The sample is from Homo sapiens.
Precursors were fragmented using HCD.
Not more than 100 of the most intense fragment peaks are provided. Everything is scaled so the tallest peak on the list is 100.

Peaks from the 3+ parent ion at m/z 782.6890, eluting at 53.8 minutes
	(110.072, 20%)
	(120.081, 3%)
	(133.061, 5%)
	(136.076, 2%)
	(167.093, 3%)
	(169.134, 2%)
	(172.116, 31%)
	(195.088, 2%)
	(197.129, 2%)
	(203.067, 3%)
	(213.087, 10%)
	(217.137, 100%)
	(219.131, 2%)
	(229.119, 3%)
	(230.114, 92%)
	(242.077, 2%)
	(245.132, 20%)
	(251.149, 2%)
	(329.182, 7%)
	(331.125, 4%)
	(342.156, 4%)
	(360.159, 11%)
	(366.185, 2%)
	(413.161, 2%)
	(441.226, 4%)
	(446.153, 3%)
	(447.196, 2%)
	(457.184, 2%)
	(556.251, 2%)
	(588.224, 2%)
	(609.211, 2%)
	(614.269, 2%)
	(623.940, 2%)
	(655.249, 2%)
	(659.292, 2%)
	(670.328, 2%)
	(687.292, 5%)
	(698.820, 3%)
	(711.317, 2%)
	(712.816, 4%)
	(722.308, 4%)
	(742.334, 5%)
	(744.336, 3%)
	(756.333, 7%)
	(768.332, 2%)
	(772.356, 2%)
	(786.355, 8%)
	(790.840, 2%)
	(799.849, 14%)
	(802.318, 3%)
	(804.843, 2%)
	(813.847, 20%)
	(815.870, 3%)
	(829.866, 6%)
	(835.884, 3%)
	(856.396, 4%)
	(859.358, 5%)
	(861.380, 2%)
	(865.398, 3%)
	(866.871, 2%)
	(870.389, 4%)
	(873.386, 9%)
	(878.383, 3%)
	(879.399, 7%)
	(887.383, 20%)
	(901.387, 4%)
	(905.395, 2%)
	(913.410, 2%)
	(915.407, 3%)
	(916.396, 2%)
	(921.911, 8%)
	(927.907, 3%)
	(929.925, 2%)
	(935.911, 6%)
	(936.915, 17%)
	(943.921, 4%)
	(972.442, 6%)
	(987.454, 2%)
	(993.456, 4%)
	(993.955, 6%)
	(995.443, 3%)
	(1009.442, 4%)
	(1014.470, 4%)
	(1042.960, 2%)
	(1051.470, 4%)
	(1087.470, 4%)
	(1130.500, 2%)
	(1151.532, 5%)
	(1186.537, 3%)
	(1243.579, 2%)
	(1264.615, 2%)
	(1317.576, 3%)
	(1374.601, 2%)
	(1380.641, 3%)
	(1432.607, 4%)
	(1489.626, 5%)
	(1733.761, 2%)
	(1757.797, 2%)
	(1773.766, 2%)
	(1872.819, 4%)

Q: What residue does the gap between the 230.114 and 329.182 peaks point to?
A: The observed gap, 99.068, agrees with the residue mass of valine (V), 99.068.

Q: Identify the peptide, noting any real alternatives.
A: MLDSGADYLHLDVMDGHFVPN
Certainty: high, 99%

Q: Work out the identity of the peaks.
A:
H immonium: 110.072
F immonium: 120.081
y1: 133.061
Y immonium: 136.076
internal GH-28: 167.093
internal VP-28: 169.134
internal GH: 195.088
internal VP: 197.129
internal DS: 203.067
y2-17: 213.087
a2: 217.137
internal LD: 229.119
y2: 230.114
b2: 245.132
internal LH: 251.149
y3: 329.182
internal DSGA: 331.125
internal GHF: 342.156
b3: 360.159
internal GHFV: 441.226
b4: 447.196
internal DGHF: 457.184
y6: 670.328
y7-17: 768.332
b14-18(2+): 772.356
b15-18(2+): 829.866
y16-17(2+): 913.410
y8: 916.396
b17(2+): 935.911
y18(2+): 993.955
b18(2+): 1009.442
y19-17(2+): 1042.960
y19(2+): 1051.470
y10: 1130.500
y11: 1243.579
y12: 1380.641
b16: 1733.761

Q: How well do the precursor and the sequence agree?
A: Taking 782.6892 as the calculated m/z, the error equals -0.2 ppm.

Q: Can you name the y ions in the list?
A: y1, y2, y3, y6, y8, y10, y11, y12, y18 and y19.

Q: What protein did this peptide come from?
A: Ribulose-phosphate 3-epimerase (RPE, Q96AT9), residues 26 to 46 (other genes whose proteins hold it: 1).

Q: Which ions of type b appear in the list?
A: b2, b3, b4, b16, b17 and b18.